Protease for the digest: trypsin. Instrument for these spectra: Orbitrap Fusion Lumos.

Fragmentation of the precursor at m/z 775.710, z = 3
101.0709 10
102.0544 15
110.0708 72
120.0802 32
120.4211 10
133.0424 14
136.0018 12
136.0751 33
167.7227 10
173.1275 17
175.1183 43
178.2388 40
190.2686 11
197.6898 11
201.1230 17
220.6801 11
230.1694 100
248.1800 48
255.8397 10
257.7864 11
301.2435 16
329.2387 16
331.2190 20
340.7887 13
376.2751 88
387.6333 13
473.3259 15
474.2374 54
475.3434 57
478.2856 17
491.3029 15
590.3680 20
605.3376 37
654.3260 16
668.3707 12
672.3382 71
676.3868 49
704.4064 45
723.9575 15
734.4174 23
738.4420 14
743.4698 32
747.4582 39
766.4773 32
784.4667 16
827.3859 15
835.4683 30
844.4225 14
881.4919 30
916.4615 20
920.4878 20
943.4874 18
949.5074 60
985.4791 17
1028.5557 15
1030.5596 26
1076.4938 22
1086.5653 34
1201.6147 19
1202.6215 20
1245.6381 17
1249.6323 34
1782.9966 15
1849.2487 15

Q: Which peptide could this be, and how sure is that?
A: (tmt)-EDPTPFC(cam)YHNTFLLADR [99%]

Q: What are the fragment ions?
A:
175.1183  y1
734.4174  y6
835.4683  y7
949.5074  y8
1086.5653  y9
1249.6323  y10
827.3859  y13 2+
474.2374  b2
672.3382  b4
916.4615  b6
1076.4938  b7
654.3260  b4-H2O
331.2190  a1
102.0544  imm E
110.0708  imm H
120.0802  imm F
133.0424  imm C(cam)
136.0751  imm Y
230.1694  whole tag